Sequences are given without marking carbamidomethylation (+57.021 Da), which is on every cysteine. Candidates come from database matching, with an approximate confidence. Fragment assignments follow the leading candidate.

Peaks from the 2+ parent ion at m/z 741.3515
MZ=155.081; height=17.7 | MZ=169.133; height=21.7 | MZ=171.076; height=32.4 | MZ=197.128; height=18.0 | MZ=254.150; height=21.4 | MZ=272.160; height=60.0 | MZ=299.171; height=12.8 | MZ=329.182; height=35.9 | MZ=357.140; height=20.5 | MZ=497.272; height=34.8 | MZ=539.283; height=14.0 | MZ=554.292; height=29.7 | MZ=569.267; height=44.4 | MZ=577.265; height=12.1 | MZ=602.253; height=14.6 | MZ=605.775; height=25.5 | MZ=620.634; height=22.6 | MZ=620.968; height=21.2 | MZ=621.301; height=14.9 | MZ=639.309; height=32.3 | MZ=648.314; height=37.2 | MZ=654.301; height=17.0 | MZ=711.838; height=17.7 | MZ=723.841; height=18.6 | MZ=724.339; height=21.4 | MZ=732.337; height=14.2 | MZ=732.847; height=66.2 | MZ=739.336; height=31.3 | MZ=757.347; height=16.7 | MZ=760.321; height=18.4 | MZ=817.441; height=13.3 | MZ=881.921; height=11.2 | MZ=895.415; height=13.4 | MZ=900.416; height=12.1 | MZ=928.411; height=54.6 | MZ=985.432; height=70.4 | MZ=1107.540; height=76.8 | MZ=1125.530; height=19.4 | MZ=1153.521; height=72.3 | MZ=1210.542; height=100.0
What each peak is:
| m/z | ion |
|---|---|
| 272.16 | y3 +PVG |
| 329.18 | y4 +G |
| 497.27 | y6 +PA |
| 554.29 | y7 +G |
| 602.25 | b6 |
| 760.32 | b8 +TG |
| 928.41 | b10 +PA |
| 985.43 | b11 +G |
| 1153.52 | b13 +PA |
| 577.27 | b13++ |
| 1210.54 | b14 +G |
| 605.78 | b14++ |
| 654.30 | b15++ +P |
| 254.15 | y3-H2O |
| 900.42 | a10 |
| 1125.53 | a13 |
| 155.08 | internal GP |
| 169.13 | internal PV-CO |
| 197.13 | internal PV |
Call: SGDRGETGPAGPAGPVG
Chance of being right: 0.90
PTMs: none | Elemental formula: C60H96N20O24 | Calculated monoisotopic mass: 1480.6906 Da | Error: -1.5 ppm | Cleavages seen: 7 of 16 | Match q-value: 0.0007 | Organism: Homo sapiens | Precursor neutral mass: 1480.688 Da | Residues whose order the peaks leave open: S1-E6, T7-G8, P9-A10, P12-A13, V16-G17

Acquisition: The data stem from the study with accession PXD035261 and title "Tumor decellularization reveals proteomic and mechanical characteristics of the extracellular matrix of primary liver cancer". organism=Homo sapiens. Digestion was done with trypsin. Acquisition details: instrument Orbitrap Fusion Lumos, fragmentation HCD.